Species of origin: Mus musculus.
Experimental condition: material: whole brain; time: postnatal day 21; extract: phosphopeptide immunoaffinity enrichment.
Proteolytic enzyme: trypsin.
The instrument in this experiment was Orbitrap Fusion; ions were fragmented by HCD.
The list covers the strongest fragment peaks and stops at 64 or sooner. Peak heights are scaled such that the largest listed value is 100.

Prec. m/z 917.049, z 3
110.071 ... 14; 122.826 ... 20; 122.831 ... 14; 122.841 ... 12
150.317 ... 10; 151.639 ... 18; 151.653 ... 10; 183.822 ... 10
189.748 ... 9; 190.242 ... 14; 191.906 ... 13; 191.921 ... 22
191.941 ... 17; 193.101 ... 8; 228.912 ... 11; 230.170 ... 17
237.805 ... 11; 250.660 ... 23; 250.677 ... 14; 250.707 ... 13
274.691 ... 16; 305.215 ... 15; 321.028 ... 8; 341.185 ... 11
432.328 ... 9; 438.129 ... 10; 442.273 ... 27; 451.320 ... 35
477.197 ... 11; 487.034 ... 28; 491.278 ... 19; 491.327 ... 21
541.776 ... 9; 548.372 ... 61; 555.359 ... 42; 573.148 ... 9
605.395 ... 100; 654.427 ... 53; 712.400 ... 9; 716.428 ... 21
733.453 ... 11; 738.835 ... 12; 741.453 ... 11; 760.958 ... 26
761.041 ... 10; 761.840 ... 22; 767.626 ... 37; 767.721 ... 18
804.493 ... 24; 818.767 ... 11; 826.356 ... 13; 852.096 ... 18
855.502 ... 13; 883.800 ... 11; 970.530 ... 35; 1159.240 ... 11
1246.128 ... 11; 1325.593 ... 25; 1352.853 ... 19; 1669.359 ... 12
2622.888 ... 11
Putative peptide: [+304.2071]-HIVSNDS[+79.9663]S[+79.9663]DS[+79.9663]DDEAQGPK[+304.2071] 85%
PTMs: a TMTpro tag on the N-terminus, phosphorylation on S7, phosphorylation on S8, phosphorylation on S10 and a TMTpro tag on K18 | Molecular formula: C91[13C]14H170N25[15N]4O50P3 | Matched intensity: 41% | Cleavages seen: 11 of 17 | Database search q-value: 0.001 | From protein: Cytosolic phospholipase A2 (Pla2g4a, P47713) | Protein positions: 428-445 | Neutral mass: 2748.125 Da | Residues the ladder does not order: S7-E13
Fragment matches:
110.071 ... 14 [immonium H]; 122.826 ... 20 [unknown]; 122.831 ... 14 [unknown]; 122.841 ... 12 [unknown]
150.317 ... 10 [unknown]; 151.639 ... 18 [unknown]; 151.653 ... 10 [unknown]; 183.822 ... 10 [unknown]
189.748 ... 9 [unknown]; 190.242 ... 14 [unknown]; 191.906 ... 13 [unknown]; 191.921 ... 22 [unknown]
191.941 ... 17 [unknown]; 193.101 ... 8 [unknown]; 228.912 ... 11 [unknown]; 230.170 ... 17 [unknown]
237.805 ... 11 [unknown]; 250.660 ... 23 [unknown]; 250.677 ... 14 [unknown]; 250.707 ... 13 [unknown]
274.691 ... 16 [y2^2]; 305.215 ... 15 [intact tag]; 321.028 ... 8 [unknown]; 341.185 ... 11 [unknown]
432.328 ... 9 [unknown]; 438.129 ... 10 [unknown]; 442.273 ... 27 [b1]; 451.320 ... 35 [y1]
477.197 ... 11 [unknown]; 487.034 ... 28 [unknown]; 491.278 ... 19 [unknown]; 491.327 ... 21 [unknown]
541.776 ... 9 [unknown]; 548.372 ... 61 [y2]; 555.359 ... 42 [b2]; 573.148 ... 9 [unknown]
605.395 ... 100 [y3]; 654.427 ... 53 [b3]; 712.400 ... 9 [unknown]; 716.428 ... 21 [y4-17]
733.453 ... 11 [y4]; 738.835 ... 12 [unknown]; 741.453 ... 11 [b4]; 760.958 ... 26 [unknown]
761.041 ... 10 [unknown]; 761.840 ... 22 [unknown]; 767.626 ... 37 [unknown]; 767.721 ... 18 [unknown]
804.493 ... 24 [y5]; 818.767 ... 11 [unknown]; 826.356 ... 13 [unknown]; 852.096 ... 18 [unknown]
855.502 ... 13 [b5]; 883.800 ... 11 [unknown]; 970.530 ... 35 [b6]; 1159.240 ... 11 [unknown]
1246.128 ... 11 [unknown]; 1325.593 ... 25 [unknown]; 1352.853 ... 19 [unknown]; 1669.359 ... 12 [unknown]
2622.888 ... 11 [unknown]